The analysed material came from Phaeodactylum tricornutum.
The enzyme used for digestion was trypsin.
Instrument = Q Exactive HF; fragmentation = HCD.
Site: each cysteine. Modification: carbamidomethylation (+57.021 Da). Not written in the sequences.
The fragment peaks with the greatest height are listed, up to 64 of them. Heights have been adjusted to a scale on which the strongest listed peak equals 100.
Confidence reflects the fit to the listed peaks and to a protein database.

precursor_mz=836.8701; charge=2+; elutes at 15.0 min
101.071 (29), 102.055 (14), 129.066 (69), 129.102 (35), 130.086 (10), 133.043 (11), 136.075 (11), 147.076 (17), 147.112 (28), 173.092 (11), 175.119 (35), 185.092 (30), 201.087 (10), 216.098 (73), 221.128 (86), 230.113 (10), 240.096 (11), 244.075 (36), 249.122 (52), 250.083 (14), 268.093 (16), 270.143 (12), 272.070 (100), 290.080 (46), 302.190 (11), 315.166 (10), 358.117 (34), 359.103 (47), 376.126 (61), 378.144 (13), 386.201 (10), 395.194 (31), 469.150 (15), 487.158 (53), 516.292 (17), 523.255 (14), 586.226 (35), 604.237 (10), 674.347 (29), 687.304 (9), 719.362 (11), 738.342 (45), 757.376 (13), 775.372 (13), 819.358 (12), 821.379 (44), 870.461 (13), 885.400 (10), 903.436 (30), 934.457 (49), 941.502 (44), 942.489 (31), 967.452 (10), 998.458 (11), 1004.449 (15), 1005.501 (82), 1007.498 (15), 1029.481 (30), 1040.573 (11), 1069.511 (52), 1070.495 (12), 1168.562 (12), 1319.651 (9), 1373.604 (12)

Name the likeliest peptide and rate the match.
ECSQVALM(+15.99)SQQM(+15.99)TK - 99%

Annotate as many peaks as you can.
147.112,y1
395.194,y3
523.255,y4
738.342,y6
998.458,y8
1168.562,y10
290.080,b2
604.237,b5
129.102,y1-H2O
130.086,y1-NH3
674.347,y6-CH4SO
821.379,y7-CH4SO
934.457,y8-CH4SO
1005.501,y9-CH4SO
1319.651,y12-CH4SO
272.070,b2-H2O
359.103,b3-H2O
487.158,b4-H2O
586.226,b5-H2O
102.055,a1
315.166,internal SQV
358.117,internal CSQ-H2O
376.126,internal CSQ
386.201,internal SQVA
101.071,immonium Q
133.043,immonium C(cam)